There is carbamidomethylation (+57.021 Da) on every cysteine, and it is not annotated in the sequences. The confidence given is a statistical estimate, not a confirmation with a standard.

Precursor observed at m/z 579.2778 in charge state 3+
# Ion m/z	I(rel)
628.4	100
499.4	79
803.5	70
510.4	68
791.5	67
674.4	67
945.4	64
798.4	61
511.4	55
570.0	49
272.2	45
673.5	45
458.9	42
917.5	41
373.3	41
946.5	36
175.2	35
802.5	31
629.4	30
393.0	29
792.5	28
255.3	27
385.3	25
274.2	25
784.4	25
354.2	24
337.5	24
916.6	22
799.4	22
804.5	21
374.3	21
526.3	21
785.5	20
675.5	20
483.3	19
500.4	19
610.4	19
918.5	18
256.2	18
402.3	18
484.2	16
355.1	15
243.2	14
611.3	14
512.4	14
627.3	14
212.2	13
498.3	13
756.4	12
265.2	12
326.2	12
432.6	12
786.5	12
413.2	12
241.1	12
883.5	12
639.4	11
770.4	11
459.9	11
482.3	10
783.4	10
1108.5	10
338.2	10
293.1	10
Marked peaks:
y1	175.2
y2	272.2
y3	385.3
y4	499.4
y5	628.4
y6	791.5
b4	413.2
b5	526.3
b6	627.3
b9	798.4
b10	945.4
b11	1108.5
y4-NH3	482.3
y8++ or a5	498.3
y5-H2O or b12-H2O++	610.4
y4 13C	500.4
y5 13C	629.4
y6 13C	792.5
b9 13C	799.4
b10 13C	946.5
Proposed peptide: GMSHITGGGFYENIPR - very strong, 99%
Mods: none
Precursor mass error: -1.9 ppm
Share of listed intensity explained: 40%
Backbone bonds with an ion: 10 of 15
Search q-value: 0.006

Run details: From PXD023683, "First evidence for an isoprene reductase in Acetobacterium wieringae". The sample: organism: enrichment culture (Acetobacterium wieringae and Comamonas sp.); material: cells; medium: H2/bicarbonate minimal medium; treatment: isoprene; time: 10 days. enzyme=trypsin. Fragmentation was carried out by HCD, with Orbitrap Fusion Lumos as the instrument. MS2 resolution: low (0.5 m/z tolerance).